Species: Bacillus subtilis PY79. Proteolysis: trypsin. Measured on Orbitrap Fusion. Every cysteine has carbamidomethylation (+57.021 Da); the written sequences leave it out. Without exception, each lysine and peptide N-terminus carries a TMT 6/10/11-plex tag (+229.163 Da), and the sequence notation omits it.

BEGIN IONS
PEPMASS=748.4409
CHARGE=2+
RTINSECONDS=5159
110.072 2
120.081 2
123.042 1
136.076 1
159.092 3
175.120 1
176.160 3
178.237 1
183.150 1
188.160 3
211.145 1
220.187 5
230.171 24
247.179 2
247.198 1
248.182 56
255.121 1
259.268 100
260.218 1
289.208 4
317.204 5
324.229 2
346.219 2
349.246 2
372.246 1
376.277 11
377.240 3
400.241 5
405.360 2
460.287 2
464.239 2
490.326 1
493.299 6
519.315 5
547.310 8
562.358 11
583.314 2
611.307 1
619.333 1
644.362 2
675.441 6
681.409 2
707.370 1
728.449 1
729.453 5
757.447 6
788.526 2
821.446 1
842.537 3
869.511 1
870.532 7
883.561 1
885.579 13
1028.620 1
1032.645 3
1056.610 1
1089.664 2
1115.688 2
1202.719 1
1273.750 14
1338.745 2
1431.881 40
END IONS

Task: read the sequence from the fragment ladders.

The precursor at m/z 748.4409 with charge 2+ has a neutral mass of 1494.867 Da.

y ladder (C-terminus first), start = water + proton (19.018):
y1 376.277: +357.259 = K(+229.16)
y2 562.358: +186.081 = W
y3 675.441: +113.083 = L/I
y4 788.526: +113.085 = L/I
y5 885.579: +97.053 = P
y6 1032.645: +147.066 = F
Going from the last y ion to the whole peptide (MH+): 463.23 = tentatively M(+15.99) + S, after taking off the terminal +229.16, order unknown

Starting from a proton (1.007), the b series reads from the N-terminus:
b1 317.204: +316.197 = S with the terminal +229.16
b2 464.239: +147.035 = M(+15.99)
b3 611.307: +147.068 = F
b5 821.446: +210.139 = tentatively L/I + P, order unknown
Going from the last b ion to the whole peptide (MH+ minus water): 656.42 = an unread stretch

Assigned peptide SM[+15.9949]FPLLWK, theoretical mass 1494.867 Da. Telling L from I takes more than these masses.

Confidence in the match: 0.99
Matched peaks:
230.171,cleaved tag
885.579,y(5)
562.358,y(2)
376.277,y(1)
547.310,b(3)-CH4SO
870.532,b(6)-CH4SO
757.447,b(5)-CH4SO
675.441,y(3)
400.241,b(2)-CH4SO
317.204,b(1)
289.208,a(1)
159.092,imm. W
1032.645,y(6)
464.239,b(2)
788.526,y(4)
1115.688,y(7)-CH4SO
583.314,a(3)
120.081,imm. F
644.362,b(4)-CH4SO
1056.610,b(7)-CH4SO
611.307,b(3)
821.446,b(5)